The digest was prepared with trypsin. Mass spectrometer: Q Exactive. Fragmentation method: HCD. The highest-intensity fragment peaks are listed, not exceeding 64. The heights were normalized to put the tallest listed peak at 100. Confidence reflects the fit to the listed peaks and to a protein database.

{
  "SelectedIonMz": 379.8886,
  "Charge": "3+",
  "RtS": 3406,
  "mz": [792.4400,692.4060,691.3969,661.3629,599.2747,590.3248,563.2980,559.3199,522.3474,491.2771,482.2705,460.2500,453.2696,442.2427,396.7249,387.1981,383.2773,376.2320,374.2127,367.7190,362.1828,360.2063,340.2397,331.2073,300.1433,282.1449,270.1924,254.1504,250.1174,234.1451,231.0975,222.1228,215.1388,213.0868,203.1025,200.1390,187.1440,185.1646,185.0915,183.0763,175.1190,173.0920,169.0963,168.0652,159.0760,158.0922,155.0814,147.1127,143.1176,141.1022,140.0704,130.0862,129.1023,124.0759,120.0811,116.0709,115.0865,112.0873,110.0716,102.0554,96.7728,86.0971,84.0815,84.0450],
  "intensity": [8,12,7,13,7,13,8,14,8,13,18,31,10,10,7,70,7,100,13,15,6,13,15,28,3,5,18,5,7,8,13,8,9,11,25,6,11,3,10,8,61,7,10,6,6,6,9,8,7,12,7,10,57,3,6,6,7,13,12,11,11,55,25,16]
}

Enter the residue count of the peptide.
Peptide length = 9 residues.

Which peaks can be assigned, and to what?
- y1 +R, 175.12
- y3 +PD, 387.20
- y5 +PD, 599.27
- y5++, 300.14
- y8++ +LIR, 491.28
- b2 +RL, 270.19
- b3 +I, 383.28
- b6++ +RPD, 376.23
- b8++ +PD, 482.27
- y1-NH3, 158.09
- b4-NH3, 522.35
- b6-NH3++, 367.72
- precursor-NH3+++, 374.21
- internal PD-CO, 185.09
- internal PD, 213.09
- immonium L/I, 86.10
- immonium R-NH3, 112.09

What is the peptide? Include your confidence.
RLIRPDPDR, 0.99

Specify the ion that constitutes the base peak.
It is b6++ at m/z 376.2320: the first 6 residues (RLIRPD), charge 2+.